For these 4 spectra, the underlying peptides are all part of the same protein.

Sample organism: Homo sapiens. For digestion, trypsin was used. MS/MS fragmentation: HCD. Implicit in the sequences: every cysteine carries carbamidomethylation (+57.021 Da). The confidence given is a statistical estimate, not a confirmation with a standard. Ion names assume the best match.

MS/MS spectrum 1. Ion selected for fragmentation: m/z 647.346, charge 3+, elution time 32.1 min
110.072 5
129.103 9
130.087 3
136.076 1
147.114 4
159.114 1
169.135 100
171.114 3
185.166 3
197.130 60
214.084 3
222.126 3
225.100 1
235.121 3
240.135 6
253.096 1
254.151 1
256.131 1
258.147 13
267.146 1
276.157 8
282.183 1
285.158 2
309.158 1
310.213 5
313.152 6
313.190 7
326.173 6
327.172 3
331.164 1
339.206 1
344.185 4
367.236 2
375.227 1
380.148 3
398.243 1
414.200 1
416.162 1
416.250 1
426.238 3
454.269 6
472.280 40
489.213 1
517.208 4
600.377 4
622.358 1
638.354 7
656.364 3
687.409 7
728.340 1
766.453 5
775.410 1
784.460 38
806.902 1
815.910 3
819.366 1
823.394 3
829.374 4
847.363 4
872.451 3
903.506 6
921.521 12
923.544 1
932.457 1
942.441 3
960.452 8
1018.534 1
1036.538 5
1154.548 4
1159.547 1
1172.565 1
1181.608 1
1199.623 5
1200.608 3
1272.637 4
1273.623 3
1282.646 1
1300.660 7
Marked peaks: y1 147.114 | y2 276.157 | y3 375.227 | y4 472.280 | y5 600.377 | y6 687.409 | y7 784.460 | y8 921.521 | y9 1036.538 | y10 1199.623 | y11 1300.660 | y15++ 815.910 | y16++ 872.451 | b2 197.130 | b3 310.213 | b4 367.236 | b5 454.269 | y1-H2O 129.103 | y1-NH3 130.087 | y2-H2O 258.147 | y7-H2O 766.453 | y8-H2O 903.506 | y9-H2O 1018.534 | y10-H2O 1181.608 | y11-H2O 1282.646 | y15-H2O++ 806.902 | b7-H2O 622.358 | a2 169.135 | internal IG 171.114 | internal DH-CO 225.100 | internal HP 235.121 | internal DH 253.096 | internal PSK 313.190 | internal PVE 326.173 | internal GSSV 331.164 | internal TYD 380.148 | internal YDH 416.162 | internal TYDH 517.208 | internal PSKPVE 638.354 | imm. H 110.072 | imm. Y 136.076
Shortlist:
#1 PVIGSSVTYDHPSKPVEK: 99%

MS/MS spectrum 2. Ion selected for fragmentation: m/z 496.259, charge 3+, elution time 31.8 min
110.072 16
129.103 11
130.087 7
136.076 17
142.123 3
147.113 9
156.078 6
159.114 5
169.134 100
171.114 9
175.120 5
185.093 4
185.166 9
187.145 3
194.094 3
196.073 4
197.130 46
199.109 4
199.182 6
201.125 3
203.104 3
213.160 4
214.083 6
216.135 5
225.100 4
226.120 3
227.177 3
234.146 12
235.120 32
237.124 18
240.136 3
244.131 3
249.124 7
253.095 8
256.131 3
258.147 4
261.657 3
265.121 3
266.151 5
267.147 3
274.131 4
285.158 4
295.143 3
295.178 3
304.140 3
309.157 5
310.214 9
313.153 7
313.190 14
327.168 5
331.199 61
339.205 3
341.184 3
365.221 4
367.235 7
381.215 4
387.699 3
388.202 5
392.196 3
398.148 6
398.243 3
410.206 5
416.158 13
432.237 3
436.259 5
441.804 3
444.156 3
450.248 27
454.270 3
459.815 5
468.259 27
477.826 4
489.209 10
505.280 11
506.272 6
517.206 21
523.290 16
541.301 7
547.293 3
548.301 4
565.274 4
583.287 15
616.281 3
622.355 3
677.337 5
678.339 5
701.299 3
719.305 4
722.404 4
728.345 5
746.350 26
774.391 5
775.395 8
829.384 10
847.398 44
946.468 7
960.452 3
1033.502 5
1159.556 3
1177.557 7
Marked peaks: y1 147.113 | y2 234.146 | y3 331.199 | y4 468.259 | y5 583.287 | y6 746.350 | y7 847.398 | y8 946.468 | y9 1033.502 | y11 1177.557 | b2 197.130 | b3 310.214 | b4 367.235 | b5 454.270 | b6 541.301 | y1-H2O 129.103 | y1-NH3 130.087 | y2-H2O 216.135 | y3-H2O 313.190 | y4-H2O 450.248 | y4-NH3++ 226.120 | y5-H2O 565.274 | y6-H2O 728.345 | y7-H2O 829.384 | b5-H2O 436.259 | b6-H2O 523.290 | b7-H2O 622.355 | a2 169.134 | internal IG 171.114 | internal PS 185.093 | internal VI-CO 185.166 | internal VT 201.125 | internal VI 213.160 | internal DH-CO 225.100 | internal HP 235.120 | internal TY-CO 237.124 | internal IGS-H2O 240.136 | internal DH 253.095 | internal IGS 258.147 | internal TY 265.121 | internal YDH 416.158 | internal TYDH 517.206 | imm. H 110.072 | imm. Y 136.076
Shortlist:
#1 PVIGSSVTYDHPSK: 99%

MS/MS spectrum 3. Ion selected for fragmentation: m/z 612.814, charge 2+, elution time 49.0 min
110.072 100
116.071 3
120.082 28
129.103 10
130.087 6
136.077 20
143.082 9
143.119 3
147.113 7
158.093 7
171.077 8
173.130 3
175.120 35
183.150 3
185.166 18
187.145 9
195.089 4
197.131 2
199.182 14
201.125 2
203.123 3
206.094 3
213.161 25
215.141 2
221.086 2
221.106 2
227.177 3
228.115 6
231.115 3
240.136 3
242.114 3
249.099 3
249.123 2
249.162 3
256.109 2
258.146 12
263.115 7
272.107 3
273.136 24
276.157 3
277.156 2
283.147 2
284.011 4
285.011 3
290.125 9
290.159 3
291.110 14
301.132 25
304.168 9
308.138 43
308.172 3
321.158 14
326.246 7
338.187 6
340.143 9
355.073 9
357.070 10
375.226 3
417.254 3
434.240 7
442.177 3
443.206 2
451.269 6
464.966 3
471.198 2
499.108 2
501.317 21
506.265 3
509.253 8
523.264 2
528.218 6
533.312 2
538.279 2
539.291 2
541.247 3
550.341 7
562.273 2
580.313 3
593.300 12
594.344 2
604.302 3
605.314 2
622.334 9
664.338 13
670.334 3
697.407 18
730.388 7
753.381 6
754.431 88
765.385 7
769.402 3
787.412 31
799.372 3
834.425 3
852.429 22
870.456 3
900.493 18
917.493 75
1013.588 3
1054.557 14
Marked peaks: y1 175.120 | y2 338.187 | y3 451.269 | y4 550.341 | y5 697.407 | y6 754.431 | y7 917.493 | y8 1054.557 | b1 171.077 | b2 308.138 | b3 471.198 | b4 528.218 | y1-NH3 158.093 | y2-NH3 321.158 | y3-NH3 434.240 | y4-NH3 533.312 | b2-H2O 290.125 | b2-NH3 291.110 | a1 143.082 | a3 443.206 | p-NH3++ 604.302 | internal VL-CO 185.166 | internal VL 213.161 | internal LY-CO 249.162 | internal HY-CO 273.136 | internal LY 277.156 | internal HY 301.132 | internal GFV 304.168 | internal GFVL 417.254 | imm. H 110.072 | imm. F 120.082 | imm. Y 136.077
Shortlist:
#1 [Acetyl]-QHYGFVLYR: 99%

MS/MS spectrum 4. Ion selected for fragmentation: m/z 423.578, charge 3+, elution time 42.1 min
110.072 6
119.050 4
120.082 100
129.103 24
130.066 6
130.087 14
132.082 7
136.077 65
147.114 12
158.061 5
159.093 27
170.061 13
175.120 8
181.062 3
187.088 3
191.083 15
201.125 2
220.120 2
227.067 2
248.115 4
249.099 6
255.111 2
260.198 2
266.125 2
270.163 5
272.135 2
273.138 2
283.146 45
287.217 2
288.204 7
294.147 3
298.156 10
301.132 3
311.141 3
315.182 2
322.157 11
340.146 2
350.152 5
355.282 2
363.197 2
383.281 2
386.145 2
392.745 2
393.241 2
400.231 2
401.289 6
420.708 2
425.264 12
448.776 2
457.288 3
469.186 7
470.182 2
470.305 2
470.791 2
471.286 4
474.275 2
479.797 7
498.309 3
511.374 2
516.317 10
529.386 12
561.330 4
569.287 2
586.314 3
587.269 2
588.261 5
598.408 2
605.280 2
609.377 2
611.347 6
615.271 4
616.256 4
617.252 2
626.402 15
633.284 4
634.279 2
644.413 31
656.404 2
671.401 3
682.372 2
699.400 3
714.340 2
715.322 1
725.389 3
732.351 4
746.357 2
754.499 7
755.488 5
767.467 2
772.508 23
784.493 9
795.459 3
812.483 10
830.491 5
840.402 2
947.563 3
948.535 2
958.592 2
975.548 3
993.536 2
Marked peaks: y1 147.114 | y2 260.198 | y4 529.386 | y5 644.413 | y6 772.508 | y7 958.592 | y7++ 479.797 | y8++ 561.330 | b2 311.141 | y1-H2O 129.103 | y1-NH3 130.087 | y4-H2O 511.374 | y5-H2O 626.402 | y6-H2O 754.499 | y6-NH3 755.488 | y7-H2O++ 470.791 | y7-NH3++ 471.286 | a2 283.146 | internal DR 272.135 | internal WK 315.182 | internal YW-CO 322.157 | internal YW 350.152 | internal RLL 383.281 | internal KDR 400.231 | internal DRLL 498.309 | internal WKDR 586.314 | imm. F 120.082 | imm. Y 136.077 | imm. W 159.093
Shortlist:
#1 FYWKDRLLK: 99%

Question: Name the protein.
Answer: Beta-galactosidase (GLB1, P16278).

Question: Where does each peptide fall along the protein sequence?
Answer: FYWKDRLLK (63-71), QHYGFVLYR (411-419), PVIGSSVTYDHPSK (642-655), PVIGSSVTYDHPSKPVEK (642-659).

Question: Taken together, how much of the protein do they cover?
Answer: They cover 36 of 677 residues (5%).